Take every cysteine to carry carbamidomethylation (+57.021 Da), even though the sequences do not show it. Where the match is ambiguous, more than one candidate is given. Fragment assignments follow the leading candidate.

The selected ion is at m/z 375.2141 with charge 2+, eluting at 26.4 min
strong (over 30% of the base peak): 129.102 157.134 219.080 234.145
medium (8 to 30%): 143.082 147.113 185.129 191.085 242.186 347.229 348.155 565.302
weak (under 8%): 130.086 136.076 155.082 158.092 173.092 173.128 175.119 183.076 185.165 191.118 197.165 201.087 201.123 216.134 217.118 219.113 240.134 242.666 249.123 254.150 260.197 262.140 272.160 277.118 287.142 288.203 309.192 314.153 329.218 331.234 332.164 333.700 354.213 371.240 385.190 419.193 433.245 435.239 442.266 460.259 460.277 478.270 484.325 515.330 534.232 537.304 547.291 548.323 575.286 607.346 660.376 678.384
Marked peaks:
- 234.15: y2 +KS
- 347.23: y3 +I
- 478.27: y4 +M
- 565.30: y5 +S
- 678.38: y6 +L
- 185.13: b2 +AL
- 272.16: b3 +S
- 216.13: y2-18
- 217.12: y2-17
- 329.22: y3-18
- 460.26: y4-18
- 547.29: y5-18
- 660.38: y6-18
- 254.15: b3-18
- 385.19: b4-18
- 157.13: a2
- 173.13: internal-LS-28
- 191.09: internal-SM-28
- 201.12: internal-LS
- 219.08: internal-SM
- 242.19: internal-IK
- 314.15: internal-LSM-18
- 332.16: internal-LSM
Putative peptide: ALSMIKS, 99%
Modified residues: none; Chemical formula: C32H60N8O10S; Matched intensity: 59%; Bond coverage: 5 of 6; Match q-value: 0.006

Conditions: The study covers Sulfurospirillum multivorans and Sulfurospirillum cavolei NBRC 109482. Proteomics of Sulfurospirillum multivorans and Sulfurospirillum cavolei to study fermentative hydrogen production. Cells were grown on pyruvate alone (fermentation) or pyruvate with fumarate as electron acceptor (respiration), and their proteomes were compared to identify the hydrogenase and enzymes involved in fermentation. The sample: material: cells; extract: crude extract, short SDS gel cleanup. The protease used was trypsin. Acquisition details: instrument Orbitrap Fusion, fragmentation HCD.